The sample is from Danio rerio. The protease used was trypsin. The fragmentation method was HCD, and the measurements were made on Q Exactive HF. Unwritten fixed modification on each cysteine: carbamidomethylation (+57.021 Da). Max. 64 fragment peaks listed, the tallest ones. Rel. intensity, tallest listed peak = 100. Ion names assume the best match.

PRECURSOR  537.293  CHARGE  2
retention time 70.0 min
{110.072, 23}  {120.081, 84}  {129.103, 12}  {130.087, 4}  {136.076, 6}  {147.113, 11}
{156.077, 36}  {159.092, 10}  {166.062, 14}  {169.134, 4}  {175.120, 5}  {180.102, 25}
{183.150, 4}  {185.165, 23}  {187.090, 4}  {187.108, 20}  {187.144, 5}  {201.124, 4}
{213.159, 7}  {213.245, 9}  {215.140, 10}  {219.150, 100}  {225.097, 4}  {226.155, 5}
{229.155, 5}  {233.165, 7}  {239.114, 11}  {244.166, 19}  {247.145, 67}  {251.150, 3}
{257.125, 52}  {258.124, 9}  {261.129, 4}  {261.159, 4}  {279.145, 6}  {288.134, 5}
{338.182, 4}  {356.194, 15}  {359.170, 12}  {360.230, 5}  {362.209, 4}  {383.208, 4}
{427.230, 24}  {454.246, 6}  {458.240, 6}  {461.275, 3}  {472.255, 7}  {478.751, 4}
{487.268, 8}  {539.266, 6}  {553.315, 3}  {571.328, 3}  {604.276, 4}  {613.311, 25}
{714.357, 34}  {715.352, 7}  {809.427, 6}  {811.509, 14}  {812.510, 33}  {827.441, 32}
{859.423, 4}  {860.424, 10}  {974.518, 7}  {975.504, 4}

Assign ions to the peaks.
  156.077 y1
  257.125 y2
  356.194 y3
  427.230 y4
  613.311 y5
  714.357 y6
  827.441 y7
  974.518 y8
  247.145 b2
  360.230 b3
  461.275 b4
  239.114 y2-18
  338.182 y3-18
  809.427 y7-18
  478.751 y8-18(2+)
  219.150 a2
  187.144 LT-28 internal
  201.124 VT internal
  215.140 LT internal
  233.165 FL-28 internal
  258.124 WA internal
  261.159 FL internal
  288.134 TW internal
  359.170 TWA internal
  362.209 FLT internal
  458.240 TWAV internal
  472.255 LTWA internal
  110.072 imm. H
  120.081 imm. F
  159.092 imm. W

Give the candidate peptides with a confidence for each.
VFLTWAVTH, 99%

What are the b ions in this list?
b2, b3 and b4.

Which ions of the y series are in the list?
y1, y2, y3, y4, y5, y6, y7 and y8.

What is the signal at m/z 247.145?
The peak at m/z 247.145 is assigned to b2, which represents the first 2 residues (VF), charge 1+.